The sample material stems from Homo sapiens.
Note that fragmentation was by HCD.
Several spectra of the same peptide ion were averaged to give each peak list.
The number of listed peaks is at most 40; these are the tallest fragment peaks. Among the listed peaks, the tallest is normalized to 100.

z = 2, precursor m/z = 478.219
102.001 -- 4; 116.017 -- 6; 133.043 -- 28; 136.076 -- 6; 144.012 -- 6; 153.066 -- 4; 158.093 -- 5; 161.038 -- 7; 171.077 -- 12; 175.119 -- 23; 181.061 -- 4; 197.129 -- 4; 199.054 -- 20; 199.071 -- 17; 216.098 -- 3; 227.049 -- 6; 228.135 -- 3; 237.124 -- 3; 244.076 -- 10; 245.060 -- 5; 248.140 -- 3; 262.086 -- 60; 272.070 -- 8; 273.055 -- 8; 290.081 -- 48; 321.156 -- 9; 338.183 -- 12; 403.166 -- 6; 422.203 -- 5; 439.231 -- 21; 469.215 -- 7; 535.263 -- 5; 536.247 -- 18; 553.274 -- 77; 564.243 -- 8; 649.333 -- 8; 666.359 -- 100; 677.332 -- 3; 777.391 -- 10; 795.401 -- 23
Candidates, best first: {"C(+57.02)EINTYR": 0.99}
Mods: carbamidomethylation on C1 | Chemical formula: C39H62N12O14S | Calculated monoisotopic mass: 954.4229 Da | Matched intensity: 79% | Cleavages seen: 6 of 6 | Stretches of unproven order: none
Assignments: 133.043 = a1, 136.076 = imm(Y), 158.093 = y1-NH3, 175.119 = y1, 216.098 = int(NT), 228.135 = int(IN), 262.086 = a2, 272.070 = b2-H2O, 290.081 = b2, 321.156 = y2-NH3, 338.183 = y2, 403.166 = b3, 422.203 = y3-NH3, 439.231 = y3, 469.215 = precursor-H2O^2, 535.263 = y4-H2O, 536.247 = y4-NH3, 553.274 = y4, 649.333 = y5-NH3, 666.359 = y5, 777.391 = y6-H2O, 795.401 = y6